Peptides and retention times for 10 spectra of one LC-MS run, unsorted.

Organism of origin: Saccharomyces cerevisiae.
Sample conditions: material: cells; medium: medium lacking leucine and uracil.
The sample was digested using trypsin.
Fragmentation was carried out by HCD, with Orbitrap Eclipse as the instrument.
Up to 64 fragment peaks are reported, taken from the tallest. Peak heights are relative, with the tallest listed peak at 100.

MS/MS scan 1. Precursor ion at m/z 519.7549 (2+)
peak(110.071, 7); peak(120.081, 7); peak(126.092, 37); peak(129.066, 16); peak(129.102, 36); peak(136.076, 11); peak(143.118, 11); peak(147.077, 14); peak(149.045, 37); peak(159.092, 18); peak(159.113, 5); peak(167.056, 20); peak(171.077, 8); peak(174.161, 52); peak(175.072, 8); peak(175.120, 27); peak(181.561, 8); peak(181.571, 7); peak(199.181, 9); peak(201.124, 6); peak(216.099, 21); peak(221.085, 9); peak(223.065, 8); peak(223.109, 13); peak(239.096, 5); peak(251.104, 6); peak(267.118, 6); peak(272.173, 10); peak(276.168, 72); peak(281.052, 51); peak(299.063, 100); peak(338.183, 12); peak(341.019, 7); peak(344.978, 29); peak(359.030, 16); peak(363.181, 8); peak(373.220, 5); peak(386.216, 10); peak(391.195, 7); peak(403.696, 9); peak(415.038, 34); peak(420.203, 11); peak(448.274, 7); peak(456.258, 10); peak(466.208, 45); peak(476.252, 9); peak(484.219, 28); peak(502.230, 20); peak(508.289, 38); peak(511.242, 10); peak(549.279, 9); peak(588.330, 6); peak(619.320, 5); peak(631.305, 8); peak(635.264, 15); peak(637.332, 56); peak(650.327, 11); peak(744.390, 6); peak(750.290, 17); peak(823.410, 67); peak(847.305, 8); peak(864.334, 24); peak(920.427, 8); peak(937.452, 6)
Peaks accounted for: 823.410: y5+; 637.332: y4+; 508.289: y3+; 126.092: Imm-K(ac)-NH3; 175.120: y1+; 216.099: b2+; 159.092: Imm-W; 338.183: y2+; 136.076: Imm-Y; 143.118: Imm-K(ac); 511.242: p-NH3++; 403.696: y5-NH3++; 920.427: y6-NH3+; 937.452: y6+; 619.320: y4-H2O+
Leading candidate: TNWEK(ac)YR
Confidence: 99%
Recorded at 32.6 min

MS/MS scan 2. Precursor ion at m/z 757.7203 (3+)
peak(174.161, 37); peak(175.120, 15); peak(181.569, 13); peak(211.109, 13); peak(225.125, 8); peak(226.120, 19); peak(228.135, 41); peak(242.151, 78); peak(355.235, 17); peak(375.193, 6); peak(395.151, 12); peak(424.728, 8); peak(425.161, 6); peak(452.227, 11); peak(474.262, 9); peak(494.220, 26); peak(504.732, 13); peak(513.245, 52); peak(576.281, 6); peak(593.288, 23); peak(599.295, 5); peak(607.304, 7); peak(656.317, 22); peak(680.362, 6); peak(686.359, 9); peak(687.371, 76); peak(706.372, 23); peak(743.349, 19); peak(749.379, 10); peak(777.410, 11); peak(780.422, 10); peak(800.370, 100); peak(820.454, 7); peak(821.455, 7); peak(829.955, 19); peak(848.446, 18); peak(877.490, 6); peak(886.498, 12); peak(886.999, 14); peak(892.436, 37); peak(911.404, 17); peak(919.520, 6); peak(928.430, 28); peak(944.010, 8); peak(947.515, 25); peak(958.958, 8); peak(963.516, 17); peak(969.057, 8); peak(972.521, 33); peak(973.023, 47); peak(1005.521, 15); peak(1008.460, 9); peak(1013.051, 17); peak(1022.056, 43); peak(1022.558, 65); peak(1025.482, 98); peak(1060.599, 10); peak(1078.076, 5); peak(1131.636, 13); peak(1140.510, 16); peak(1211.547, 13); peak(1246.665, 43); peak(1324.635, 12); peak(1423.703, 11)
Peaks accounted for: 800.370: y7+; 1025.482: y9+; 242.151: b2+; 513.245: y9++; 1246.665: b11+; 928.430: y8+; 494.220: PC(cam)HV internal; 947.515: b8+; 706.372: PC(cam)HVVL internal; 593.288: PC(cam)HVV internal; 656.317: y5+; 226.120: PQ internal; 743.349: y6+; 848.446: b7+; 911.404: y8-NH3+; 355.235: b3+; 1140.510: y10+; 175.120: y1+; 1131.636: b10+; 1211.547: y11+; 504.732: y9-NH3++; 1324.635: y12+; 395.151: PC(cam)H internal; 1423.703: y13+; 452.227: y3+; 1060.599: b9+; 749.379: b6+; 474.262: b8++; 1008.460: y9-NH3+; 225.125: b2-NH3+; 958.958: y17++; 424.728: b7++; 820.454: a7+; 919.520: a8+; 375.193: b6++; 599.295: y4+
Leading candidate: AK(ac)IPC(cam)HVVLADPQGSGFYNR
Confidence: 95%
Recorded at 54.2 min

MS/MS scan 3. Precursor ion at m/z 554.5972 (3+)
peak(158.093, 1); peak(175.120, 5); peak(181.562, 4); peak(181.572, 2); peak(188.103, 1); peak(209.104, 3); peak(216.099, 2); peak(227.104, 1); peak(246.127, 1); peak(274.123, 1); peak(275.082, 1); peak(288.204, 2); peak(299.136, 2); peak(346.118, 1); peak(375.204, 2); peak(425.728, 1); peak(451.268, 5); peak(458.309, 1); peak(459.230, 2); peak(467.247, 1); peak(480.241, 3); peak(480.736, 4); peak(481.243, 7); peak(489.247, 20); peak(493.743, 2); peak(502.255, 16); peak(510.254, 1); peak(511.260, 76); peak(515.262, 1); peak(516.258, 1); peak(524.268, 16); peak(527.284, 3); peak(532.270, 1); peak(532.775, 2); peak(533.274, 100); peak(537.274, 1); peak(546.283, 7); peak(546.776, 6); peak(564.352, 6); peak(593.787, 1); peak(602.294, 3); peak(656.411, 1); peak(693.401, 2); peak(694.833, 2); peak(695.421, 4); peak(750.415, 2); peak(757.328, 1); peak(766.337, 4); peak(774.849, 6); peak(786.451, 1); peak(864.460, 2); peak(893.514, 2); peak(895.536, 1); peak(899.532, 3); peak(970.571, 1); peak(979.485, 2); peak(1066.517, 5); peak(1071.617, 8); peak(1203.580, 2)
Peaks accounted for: 481.243: y8-H2O++; 774.849: y13++; 564.352: y4+; 175.120: y1+; 1066.517: y9+; 451.268: y3+; 766.337: y13-NH3++; 602.294: y10++; 694.833: y12++; 1203.580: y10+; 979.485: y8+; 693.401: y5+; 750.415: y6+; 864.460: y7+; 288.204: y2+; 274.123: b2+; 158.093: y1-NH3+; 246.127: a2+
Leading candidate: LC(cam)NAHSDNGELYLR
Confidence: 99%
Recorded at 30.8 min

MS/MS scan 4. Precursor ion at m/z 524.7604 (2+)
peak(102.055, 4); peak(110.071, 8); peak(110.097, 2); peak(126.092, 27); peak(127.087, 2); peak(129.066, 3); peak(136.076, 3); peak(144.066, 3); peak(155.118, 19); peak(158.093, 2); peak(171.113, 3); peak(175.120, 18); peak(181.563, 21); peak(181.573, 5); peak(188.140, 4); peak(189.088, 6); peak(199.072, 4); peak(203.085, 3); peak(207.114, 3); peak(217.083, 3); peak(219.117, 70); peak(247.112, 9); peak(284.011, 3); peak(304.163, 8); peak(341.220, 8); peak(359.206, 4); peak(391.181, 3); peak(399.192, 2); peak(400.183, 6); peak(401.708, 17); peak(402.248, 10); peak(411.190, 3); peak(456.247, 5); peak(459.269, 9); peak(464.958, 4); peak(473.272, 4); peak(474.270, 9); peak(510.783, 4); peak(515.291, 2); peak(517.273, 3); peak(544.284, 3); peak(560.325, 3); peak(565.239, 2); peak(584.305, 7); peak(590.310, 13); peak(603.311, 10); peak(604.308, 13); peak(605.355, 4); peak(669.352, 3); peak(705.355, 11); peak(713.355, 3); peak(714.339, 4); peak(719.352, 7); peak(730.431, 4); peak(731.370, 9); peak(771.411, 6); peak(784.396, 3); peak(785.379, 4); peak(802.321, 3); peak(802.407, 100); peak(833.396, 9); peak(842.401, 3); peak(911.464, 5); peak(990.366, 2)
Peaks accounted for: 802.407: y7+; 219.117: a2+; 126.092: Imm-K(ac)-NH3; 175.120: y1+; 401.708: y7++; 604.308: y5+; 705.355: y6+; 402.248: y3+; 247.112: b2+; 189.088: TS internal; 785.379: y7-NH3+; 517.273: y4+; 784.396: y7-H2O+; 158.093: y1-NH3+
Leading candidate: M(ox)VPTSDK(ac)GR
Confidence: 99%
Recorded at 12.7 min

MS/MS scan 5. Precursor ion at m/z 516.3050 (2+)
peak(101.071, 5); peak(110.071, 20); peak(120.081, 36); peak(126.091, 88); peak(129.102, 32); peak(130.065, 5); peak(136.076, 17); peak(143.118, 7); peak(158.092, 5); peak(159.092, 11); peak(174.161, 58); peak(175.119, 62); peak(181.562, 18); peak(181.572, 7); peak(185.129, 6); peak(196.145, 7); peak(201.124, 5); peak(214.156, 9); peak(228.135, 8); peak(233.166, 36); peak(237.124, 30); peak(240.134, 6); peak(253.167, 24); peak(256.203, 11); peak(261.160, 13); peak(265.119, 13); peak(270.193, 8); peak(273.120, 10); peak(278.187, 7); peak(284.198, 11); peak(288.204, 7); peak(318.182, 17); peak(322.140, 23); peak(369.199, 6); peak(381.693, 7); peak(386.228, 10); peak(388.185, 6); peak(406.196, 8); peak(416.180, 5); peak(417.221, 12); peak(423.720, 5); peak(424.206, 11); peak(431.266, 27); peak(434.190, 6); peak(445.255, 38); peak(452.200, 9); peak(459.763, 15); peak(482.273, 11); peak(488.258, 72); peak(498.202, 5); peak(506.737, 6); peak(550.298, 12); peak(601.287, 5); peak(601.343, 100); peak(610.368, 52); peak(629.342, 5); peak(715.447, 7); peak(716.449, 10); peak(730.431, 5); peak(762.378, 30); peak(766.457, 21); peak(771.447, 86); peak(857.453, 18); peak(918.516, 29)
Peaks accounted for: 601.343: y5+; 126.091: Imm-K(ac)-NH3; 771.447: y6+; 488.258: y4+; 175.119: y1+; 233.166: a2+; 120.081: Imm-F; 918.516: y7+; 431.266: b3+; 459.763: y7++; 261.160: b2+; 417.221: y3+; 386.228: y6++; 143.118: Imm-K(ac); 101.071: Imm-Q; 158.092: y1-NH3+
Leading candidate: IFK(ac)LAQNR
Confidence: 99%
Further peaks fit a co-eluting peptide: LRPDFLDR/2 at m/z 516.29, with 270.193: b2+; 482.273: b4+; 550.298: y4+; 629.342: b5+; 762.378: y6+; 857.453: b7+
Recorded at 39.4 min

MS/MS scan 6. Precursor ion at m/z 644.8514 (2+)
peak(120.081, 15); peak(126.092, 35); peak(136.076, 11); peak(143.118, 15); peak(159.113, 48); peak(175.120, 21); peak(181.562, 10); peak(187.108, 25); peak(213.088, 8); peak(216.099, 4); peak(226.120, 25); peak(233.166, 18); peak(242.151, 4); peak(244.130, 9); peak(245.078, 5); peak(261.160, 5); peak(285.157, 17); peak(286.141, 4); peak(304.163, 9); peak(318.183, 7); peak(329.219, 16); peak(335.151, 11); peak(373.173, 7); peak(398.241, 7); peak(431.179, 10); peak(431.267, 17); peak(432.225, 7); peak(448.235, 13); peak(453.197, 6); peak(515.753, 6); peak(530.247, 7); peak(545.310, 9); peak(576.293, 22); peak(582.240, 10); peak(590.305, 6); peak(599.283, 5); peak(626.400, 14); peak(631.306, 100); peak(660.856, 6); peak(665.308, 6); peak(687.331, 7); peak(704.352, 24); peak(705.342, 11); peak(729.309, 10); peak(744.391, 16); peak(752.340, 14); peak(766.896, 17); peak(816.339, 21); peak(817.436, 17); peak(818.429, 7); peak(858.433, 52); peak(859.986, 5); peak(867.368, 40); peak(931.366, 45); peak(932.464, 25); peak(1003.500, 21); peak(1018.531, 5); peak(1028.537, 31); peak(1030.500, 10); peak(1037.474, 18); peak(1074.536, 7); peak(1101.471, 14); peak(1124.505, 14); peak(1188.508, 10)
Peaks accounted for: 631.306: y5+; 858.433: y7+; 126.092: Imm-K(ac)-NH3; 1028.537: y8+; 175.120: y1+; 233.166: a2+; 431.267: b3+; 744.391: y6+; 143.118: Imm-K(ac); 120.081: Imm-F; 545.310: b4+; 304.163: y2+; 398.241: K(ac)NI internal; 432.225: FK(ac)N internal; 261.160: b2+
Leading candidate: LFK(ac)NIPTEER
Confidence: 99%
Recorded at 45.9 min

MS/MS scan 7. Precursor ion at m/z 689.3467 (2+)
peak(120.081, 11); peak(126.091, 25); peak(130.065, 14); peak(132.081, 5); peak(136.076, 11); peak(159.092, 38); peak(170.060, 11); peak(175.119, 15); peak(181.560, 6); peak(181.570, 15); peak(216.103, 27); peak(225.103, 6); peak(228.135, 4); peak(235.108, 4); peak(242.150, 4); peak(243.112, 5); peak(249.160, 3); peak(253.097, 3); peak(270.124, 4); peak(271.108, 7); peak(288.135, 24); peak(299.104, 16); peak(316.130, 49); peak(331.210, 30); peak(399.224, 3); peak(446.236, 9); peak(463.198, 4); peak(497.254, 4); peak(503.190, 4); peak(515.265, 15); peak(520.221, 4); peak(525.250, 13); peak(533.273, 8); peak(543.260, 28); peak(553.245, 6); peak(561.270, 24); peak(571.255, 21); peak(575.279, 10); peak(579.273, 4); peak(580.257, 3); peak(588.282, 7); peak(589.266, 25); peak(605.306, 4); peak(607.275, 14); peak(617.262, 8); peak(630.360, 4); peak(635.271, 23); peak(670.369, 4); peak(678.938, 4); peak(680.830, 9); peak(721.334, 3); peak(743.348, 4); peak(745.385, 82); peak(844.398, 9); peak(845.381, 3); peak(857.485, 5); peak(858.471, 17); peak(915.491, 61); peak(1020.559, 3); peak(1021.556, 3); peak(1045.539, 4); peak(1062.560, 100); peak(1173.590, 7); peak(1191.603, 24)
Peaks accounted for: 1062.560: y10+; 745.385: y7+; 915.491: y9+; 316.130: b2+; 159.092: Imm-W; 331.210: y3+; 288.135: a2+; 1191.603: y11+; 858.471: y8+; 175.119: y1+; 120.081: Imm-F; 575.279: y5+; 446.236: y4+; 680.830: p-NH3++; 1173.590: y11-H2O+; 228.135: GIG internal; 463.198: b3+; 520.221: b4+; 1045.539: y10-NH3+
Leading candidate: WEFGIGLEDGVR
Confidence: 99%
Recorded at 73.4 min

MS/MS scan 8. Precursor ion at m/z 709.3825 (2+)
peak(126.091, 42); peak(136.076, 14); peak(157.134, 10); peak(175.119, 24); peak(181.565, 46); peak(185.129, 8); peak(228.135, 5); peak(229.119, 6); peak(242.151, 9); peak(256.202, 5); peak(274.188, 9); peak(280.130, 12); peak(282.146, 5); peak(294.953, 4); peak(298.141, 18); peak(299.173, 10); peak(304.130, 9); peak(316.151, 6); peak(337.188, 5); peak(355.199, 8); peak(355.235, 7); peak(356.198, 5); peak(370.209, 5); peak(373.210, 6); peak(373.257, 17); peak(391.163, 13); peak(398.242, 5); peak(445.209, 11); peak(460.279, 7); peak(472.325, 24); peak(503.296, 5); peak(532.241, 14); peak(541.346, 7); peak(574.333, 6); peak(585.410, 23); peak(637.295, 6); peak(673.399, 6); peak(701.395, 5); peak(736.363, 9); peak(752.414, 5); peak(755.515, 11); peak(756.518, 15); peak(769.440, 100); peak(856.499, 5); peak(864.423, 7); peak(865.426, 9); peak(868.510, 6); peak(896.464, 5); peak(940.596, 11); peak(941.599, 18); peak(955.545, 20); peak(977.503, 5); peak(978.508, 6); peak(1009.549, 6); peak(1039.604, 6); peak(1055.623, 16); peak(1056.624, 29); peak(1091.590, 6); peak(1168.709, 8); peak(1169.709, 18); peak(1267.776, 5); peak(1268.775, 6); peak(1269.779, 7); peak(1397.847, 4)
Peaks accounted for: 769.440: y6+; 126.091: Imm-K(ac)-NH3; 175.119: y1+; 955.545: y8+; 298.141: b3-H2O+; 532.241: b5-H2O+; 445.209: b4-H2O+; 541.346: y4+; 229.119: b2+; 868.510: y7+; 316.151: b3+; 752.414: y6-NH3+
Leading candidate: (ac)-VSSFSVPMPVK(ac)R
Confidence: 99%
Recorded at 79.1 min

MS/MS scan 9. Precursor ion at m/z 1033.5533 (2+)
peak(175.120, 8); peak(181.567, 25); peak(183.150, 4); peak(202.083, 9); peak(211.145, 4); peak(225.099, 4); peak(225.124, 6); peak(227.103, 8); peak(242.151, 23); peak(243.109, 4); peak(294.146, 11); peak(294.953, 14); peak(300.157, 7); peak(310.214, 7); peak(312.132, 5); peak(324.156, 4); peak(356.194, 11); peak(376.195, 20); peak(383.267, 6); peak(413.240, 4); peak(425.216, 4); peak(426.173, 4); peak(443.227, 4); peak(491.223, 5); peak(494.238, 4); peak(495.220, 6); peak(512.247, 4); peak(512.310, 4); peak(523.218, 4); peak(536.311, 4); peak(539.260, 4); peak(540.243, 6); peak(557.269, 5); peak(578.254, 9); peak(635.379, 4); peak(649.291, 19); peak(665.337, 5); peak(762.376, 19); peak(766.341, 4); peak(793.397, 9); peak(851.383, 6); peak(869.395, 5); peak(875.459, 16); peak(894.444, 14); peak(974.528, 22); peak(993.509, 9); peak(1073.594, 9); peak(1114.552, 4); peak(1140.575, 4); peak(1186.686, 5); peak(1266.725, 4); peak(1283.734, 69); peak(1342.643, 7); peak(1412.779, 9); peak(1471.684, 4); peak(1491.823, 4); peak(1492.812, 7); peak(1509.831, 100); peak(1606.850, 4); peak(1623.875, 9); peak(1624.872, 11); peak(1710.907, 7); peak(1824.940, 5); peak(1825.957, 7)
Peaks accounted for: 1509.831: y14+; 1283.734: y12+; 242.151: b2+; 974.528: y9+; 376.195: y3+; 762.376: y7+; 649.291: y6+; 875.459: y8+; 356.194: b3+; 1624.872: y15+ M+1; 1073.594: y10+; 578.254: y5+; 993.509: b9+; 1623.875: y15+; 202.083: NS internal; 1412.779: y13+; 175.120: y1+; 227.103: PE internal; 310.214: PLV internal; 1825.957: y17+ M+1; 1710.907: y16+; 1492.812: y14-NH3+; 540.243: b5-NH3+; 225.124: b2-NH3+; 557.269: b5+; 1824.940: y17+; 491.223: y4+; 1186.686: y11+; 425.216: b4-H2O+; 211.145: PL internal; 243.109: QN internal; 1491.823: y14-H2O+; 539.260: b5-H2O+; 766.341: b7-NH3+; 635.379: PEPLVV internal; 536.311: PEPLV internal; 1606.850: y15-NH3+; 443.227: b4+; 324.156: PEP internal; 183.150: PL-CO internal
Leading candidate: LQNSNPEPLVVILASDSNR
Confidence: 99%
Recorded at 77.0 min

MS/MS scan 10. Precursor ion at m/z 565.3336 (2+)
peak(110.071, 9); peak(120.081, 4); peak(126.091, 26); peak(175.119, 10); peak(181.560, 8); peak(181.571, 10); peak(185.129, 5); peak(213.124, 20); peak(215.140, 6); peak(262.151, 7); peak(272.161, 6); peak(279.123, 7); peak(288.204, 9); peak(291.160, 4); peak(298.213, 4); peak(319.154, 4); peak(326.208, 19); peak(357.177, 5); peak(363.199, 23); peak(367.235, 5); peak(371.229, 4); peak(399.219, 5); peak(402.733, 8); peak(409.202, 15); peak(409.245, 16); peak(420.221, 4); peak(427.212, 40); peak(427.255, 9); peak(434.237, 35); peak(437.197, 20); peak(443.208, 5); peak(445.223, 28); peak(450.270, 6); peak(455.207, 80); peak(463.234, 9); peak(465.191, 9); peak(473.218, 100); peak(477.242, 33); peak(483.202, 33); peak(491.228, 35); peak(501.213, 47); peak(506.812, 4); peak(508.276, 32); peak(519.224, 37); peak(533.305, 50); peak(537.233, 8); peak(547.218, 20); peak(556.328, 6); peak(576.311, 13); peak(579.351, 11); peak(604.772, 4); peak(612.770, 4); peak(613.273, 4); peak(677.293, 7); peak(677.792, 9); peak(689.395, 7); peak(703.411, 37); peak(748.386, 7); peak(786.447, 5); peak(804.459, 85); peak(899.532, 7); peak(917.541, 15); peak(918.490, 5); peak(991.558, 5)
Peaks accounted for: 804.459: y7+; 533.305: y5+; 703.411: y6+; 434.237: y4+; 126.091: Imm-K(ac)-NH3; 363.199: y3+; 213.124: b2+; 326.208: b3+; 409.245: b4-H2O+; 917.541: y8+; 579.351: b5-H2O+; 175.119: y1+; 427.255: b4+; 402.733: y7++; 262.151: y2+; 899.532: y8-H2O+; 450.270: y8-H2O++; 556.328: p-H2O++; 272.161: VAT internal; 185.129: a2+; 786.447: y7-H2O+; 371.229: TK(ac)V internal; 506.812: y9-H2O++; 298.213: a3+
Leading candidate: (ac)-GLLTK(ac)VATSR
Confidence: 99%
Recorded at 73.1 min